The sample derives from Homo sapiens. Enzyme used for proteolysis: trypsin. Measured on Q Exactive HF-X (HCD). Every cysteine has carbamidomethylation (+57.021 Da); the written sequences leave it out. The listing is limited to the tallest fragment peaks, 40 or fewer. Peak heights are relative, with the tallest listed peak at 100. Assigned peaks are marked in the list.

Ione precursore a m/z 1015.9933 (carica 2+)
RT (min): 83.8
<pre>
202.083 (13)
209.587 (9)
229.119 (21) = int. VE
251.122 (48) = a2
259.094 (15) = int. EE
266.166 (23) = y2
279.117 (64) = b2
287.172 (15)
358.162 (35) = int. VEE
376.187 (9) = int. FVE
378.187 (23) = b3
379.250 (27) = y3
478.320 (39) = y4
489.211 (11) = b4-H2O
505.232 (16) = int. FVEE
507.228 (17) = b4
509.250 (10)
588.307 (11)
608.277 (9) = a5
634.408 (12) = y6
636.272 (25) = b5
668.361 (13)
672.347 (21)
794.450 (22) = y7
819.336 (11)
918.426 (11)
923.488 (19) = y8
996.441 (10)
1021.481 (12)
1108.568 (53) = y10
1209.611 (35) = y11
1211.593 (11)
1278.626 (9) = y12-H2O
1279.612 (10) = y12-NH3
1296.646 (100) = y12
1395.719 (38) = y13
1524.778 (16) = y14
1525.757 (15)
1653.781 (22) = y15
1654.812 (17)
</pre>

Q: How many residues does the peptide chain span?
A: 18 residues in total.

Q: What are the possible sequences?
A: MFVEEVSTGQECGVVLDK(+4)
Certainty: 99%

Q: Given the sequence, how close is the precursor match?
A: The expected m/z is 1015.9892, making the error +4.0 ppm.

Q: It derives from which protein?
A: Alanine--tRNA ligase, cytoplasmic (AARS1, P49588), residues 514 to 531.

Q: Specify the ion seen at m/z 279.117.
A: What appears at m/z 279.117 is b2, namely the first 2 residues (MF), charge 1+.

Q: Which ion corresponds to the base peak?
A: Peak at m/z 1296.646, assigned y12: the last 12 residues (STGQECGVVLDK), charge 1+.